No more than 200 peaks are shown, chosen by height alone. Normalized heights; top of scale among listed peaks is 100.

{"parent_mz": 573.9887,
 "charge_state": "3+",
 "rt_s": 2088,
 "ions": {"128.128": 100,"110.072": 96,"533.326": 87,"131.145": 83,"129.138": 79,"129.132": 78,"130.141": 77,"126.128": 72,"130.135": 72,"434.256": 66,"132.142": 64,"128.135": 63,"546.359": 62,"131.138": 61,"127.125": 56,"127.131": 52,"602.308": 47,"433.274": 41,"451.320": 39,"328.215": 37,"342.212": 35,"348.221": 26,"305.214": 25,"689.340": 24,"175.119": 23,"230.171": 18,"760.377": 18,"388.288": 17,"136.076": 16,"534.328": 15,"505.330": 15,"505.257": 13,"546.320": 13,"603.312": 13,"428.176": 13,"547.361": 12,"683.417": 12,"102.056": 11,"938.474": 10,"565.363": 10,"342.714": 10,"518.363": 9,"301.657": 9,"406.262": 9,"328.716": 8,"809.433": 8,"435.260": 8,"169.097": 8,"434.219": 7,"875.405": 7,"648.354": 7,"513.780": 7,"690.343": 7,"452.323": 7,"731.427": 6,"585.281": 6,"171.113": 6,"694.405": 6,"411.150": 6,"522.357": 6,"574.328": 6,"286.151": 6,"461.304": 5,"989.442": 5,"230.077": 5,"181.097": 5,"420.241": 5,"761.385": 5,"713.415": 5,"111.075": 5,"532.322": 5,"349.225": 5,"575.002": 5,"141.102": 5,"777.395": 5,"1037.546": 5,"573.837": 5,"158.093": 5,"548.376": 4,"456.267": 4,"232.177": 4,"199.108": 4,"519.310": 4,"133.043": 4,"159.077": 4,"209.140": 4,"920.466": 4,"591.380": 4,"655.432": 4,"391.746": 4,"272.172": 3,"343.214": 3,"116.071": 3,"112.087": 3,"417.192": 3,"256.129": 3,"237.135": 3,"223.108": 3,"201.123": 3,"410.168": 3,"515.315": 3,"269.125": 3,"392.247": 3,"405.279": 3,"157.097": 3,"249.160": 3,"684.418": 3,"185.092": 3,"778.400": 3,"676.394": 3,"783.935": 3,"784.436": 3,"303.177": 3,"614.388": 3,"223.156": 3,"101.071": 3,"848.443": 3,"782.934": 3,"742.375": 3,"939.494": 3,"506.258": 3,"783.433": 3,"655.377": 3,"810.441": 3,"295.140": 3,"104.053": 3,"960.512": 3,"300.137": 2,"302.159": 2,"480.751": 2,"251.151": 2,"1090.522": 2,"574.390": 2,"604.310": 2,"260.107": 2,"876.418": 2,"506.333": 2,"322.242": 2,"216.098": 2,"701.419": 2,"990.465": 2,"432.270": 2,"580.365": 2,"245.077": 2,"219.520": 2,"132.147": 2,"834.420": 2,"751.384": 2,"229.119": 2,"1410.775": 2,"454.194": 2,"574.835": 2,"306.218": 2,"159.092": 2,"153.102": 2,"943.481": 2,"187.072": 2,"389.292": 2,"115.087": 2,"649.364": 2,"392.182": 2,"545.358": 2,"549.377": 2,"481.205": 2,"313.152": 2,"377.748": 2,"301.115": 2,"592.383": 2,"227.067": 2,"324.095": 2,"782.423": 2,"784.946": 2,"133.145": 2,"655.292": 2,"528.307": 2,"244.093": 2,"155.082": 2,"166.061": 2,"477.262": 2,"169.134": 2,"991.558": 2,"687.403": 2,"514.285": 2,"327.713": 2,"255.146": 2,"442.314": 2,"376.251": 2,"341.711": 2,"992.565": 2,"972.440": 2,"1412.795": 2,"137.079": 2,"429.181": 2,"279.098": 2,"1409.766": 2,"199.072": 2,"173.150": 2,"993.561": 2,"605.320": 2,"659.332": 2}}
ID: [+304.2071]-QLHVEDENK[+304.2071] (almost certain)
Mods: a TMTpro tag on the N-terminus and a TMTpro tag on K9 | Elemental formula: C62[13C]14H124N16[15N]4O24 | Calculated monoisotopic mass: 1718.9448 Da | Precursor mass error: -0.3 ppm | Explained intensity: 59% | Bond coverage: 8 of 8 | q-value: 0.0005 | Measured neutral mass: 1718.944 Da | Residues whose order the peaks leave open: none
Peak labels: y1+ (451.320); y2+ (565.363); y3+ (694.405); y4+ (809.433); y5+ (938.474); y6+ (1037.546); b1+ (433.274); b2+ (546.359); b3+ (683.417); b3++ (342.212); b4++ (391.746); b5++ (456.267); b6++ (513.780); y3-H2O+ (676.394); y5-H2O+ (920.466); a1+ (405.279); a2+ (518.363); internal HVED (481.205); immonium Q (101.071); immonium E (102.056); immonium H (110.072); tag ion (305.214); tag reporter (126.128); tag reporter (127.125); tag reporter (127.131); tag reporter (128.128); tag reporter (128.135); tag reporter (129.132); tag reporter (129.138); tag reporter (130.135); tag reporter (130.141); tag reporter (131.138); tag reporter (131.145); tag reporter (132.142); tag reporter (132.147); tag reporter (133.145); immonium H isotope (111.075); tag ion isotope (306.218); b3++ isotope (342.714); b3++ 2nd isotope (343.214); b4++ isotope (392.247); y1+ isotope (452.323); b6++ isotope (514.285); b2+ isotope (547.361); b3+ isotope (684.418); y4+ isotope (810.441)

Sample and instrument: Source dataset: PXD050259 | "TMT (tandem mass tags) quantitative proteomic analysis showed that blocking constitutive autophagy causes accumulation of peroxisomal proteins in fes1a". The sample under study is from Arabidopsis thaliana. The digesting enzyme was trypsin. How were the spectra acquired? On Q Exactive HF, using HCD.